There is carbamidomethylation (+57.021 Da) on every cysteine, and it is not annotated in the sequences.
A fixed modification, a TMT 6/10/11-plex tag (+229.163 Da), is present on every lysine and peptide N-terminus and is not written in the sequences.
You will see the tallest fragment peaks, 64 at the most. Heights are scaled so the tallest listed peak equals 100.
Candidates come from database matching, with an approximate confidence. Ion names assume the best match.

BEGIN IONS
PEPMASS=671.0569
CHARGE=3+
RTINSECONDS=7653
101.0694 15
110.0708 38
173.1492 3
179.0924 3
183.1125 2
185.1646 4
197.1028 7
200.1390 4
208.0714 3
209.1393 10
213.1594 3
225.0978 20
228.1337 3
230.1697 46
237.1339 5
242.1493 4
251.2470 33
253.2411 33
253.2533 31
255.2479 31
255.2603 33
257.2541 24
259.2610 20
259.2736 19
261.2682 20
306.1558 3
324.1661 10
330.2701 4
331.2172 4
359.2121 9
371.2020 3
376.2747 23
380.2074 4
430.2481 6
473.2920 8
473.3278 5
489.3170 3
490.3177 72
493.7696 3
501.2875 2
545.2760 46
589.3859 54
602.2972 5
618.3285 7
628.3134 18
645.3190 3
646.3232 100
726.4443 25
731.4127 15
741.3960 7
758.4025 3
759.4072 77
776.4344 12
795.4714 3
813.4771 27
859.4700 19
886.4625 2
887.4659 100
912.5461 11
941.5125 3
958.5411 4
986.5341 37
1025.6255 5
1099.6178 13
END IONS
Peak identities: 376.27: y1; 490.32: y2; 589.39: y3; 726.44: y4; 813.48: y5; 912.55: y6; 1025.63: y7; 359.21: b1; 430.25: b2; 545.28: b3; 646.32: b4; 759.41: b5; 887.47: b6; 986.53: b7; 1099.62: b8; 473.29: y2-NH3; 795.47: y5-H2O; 628.31: b4-H2O; 741.40: b5-H2O; 331.22: a1; 618.33: a4; 731.41: a5; 859.47: a6; 958.54: a7; 185.16: int(VL-CO); 197.10: int(SH-CO); 200.14: int(QV-CO); 209.14: int(HV-CO); 213.16: int(VL); 225.10: int(SH); 228.13: int(QV); 237.13: int(HV); 242.15: int(LQ); 306.16: int(VSH-H2O); 324.17: int(VSH); 101.07: Q immonium; 110.07: H immonium; 230.17: whole tag
Suggested sequence: EADTLQVLVSHVNK - 99%
Modified residues: only the fixed ones; Explained intensity: 74%; Bonds covered: 13 of 13; Protein: Carboxypeptidase D (MGAL_10B083876, A0A8B6FJR5); Neutral mass: 2010.149 Da; Residues whose order the peaks leave open: none

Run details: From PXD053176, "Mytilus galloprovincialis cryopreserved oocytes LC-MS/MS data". The sample comes from Mytilus galloprovincialis. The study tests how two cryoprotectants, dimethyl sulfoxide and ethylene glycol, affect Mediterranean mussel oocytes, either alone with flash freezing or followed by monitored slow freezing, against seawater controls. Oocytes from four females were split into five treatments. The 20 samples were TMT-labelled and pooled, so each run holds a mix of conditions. Sample conditions: material: oocytes; multiplexed conditions: seawater control, DMSO 1.5 M, ethylene glycol 1.5 M, each cryoprotectant with flash freezing or monitored slow freezing; fraction: 5. Enzyme: trypsin. Data were collected on LTQ Orbitrap Elite.